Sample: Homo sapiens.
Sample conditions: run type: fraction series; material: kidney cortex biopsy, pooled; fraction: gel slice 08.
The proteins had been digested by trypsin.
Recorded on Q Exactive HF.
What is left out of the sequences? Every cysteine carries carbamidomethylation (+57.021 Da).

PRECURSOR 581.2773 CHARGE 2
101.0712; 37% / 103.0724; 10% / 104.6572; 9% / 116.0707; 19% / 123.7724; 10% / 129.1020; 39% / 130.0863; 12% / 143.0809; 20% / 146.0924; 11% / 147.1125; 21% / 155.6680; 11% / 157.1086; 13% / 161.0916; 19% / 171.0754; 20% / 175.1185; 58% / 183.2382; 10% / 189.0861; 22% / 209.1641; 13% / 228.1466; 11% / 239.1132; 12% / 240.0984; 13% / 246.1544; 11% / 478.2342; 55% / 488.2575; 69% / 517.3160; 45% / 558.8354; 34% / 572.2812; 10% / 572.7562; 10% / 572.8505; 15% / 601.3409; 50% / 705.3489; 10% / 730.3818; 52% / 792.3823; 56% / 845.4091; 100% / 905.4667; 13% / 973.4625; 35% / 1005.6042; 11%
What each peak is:
- 175.1185: y1
- 246.1544: y2
- 488.2575: y4
- 601.3409: y5
- 730.3818: y6
- 845.4091: y7
- 973.4625: y8
- 189.0861: b2
- 157.1086: y1-H2O
- 228.1466: y2-H2O
- 478.2342: y8-H2O²⁺
- 171.0754: b2-H2O
- 161.0916: a2
- 572.7562: parent-NH3²⁺
- 101.0712: imm(Q)
Suggested sequence: STQDEINQAR
Conf.: 0.99
Formula: C45H76N16O20
Matched intensity: 58%
Backbone bonds with an ion: 7 of 9
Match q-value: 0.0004
From protein: Epidermal growth factor receptor substrate 15-like 1 (EPS15L1, Q9UBC2)
Location: 535-544
Protein's organism: Homo sapiens
Measured neutral mass: 1160.540 Da
Residues the ladder does not order: S1-T2, N7-Q8